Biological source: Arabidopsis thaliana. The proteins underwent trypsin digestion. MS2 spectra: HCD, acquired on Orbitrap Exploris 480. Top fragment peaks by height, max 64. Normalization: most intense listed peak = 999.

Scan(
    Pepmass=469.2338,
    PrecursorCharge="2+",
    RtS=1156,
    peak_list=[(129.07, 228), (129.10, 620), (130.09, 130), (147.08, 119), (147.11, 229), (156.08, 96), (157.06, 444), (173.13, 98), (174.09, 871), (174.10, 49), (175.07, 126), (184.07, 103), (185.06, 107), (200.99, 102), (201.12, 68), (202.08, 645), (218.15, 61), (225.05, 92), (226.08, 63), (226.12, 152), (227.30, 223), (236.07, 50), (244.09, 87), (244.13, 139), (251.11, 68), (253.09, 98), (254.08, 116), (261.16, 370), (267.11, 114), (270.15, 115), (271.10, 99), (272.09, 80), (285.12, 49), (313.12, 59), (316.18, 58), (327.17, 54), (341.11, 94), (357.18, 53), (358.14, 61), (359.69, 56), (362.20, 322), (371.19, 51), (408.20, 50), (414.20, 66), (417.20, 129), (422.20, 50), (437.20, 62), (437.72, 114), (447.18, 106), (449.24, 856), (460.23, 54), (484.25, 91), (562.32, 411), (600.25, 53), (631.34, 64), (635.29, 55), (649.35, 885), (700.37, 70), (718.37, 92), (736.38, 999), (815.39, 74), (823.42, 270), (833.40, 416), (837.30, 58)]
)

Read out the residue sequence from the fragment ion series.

For precursor m/z 469.2338 and charge 2+: neutral mass 936.453 Da.

Beginning at water plus a proton (19.018), read the y ions from the C-terminus:
y1 147.11: +128.09 = K
y2 261.16: +114.05 = N
y3 362.20: +101.04 = T
y4 449.24: +87.04 = S
y5 562.32: +113.08 = L/I
y6 649.35: +87.03 = S
y7 736.38: +87.03 = S
y8 823.42: +87.04 = S
Going from the last y ion to the whole peptide (MH+): 114.04 = N

So the match is NSSSLSTNK, and its mass works out to 936.451 Da. The masses do not tell L from I, so that choice is not read from the ladders.

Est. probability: 99%
Fragment matches: [(129.10, "y1-H2O+"), (130.09, "y1-NH3+"), (147.08, "internal SS-CO"), (147.11, "y1+"), (157.06, "internal SS-H2O"), (173.13, "internal SL-CO"), (174.09, "a2+"), (175.07, "internal SS"), (184.07, "b2-H2O+"), (185.06, "b2-NH3+"), (201.12, "internal SL"), (202.08, "b2+"), (244.13, "y2-NH3+"), (261.16, "y2+"), (271.10, "b3-H2O+"), (272.09, "b3-NH3+"), (316.18, "y6-H2O++"), (358.14, "b4-H2O+"), (359.69, "y7-H2O++"), (362.20, "y3+"), (449.24, "y4+"), (460.23, "parent-H2O++"), (562.32, "y5+"), (631.34, "y6-H2O+"), (649.35, "y6+"), (718.37, "y7-H2O+"), (736.38, "y7+"), (823.42, "y8+")]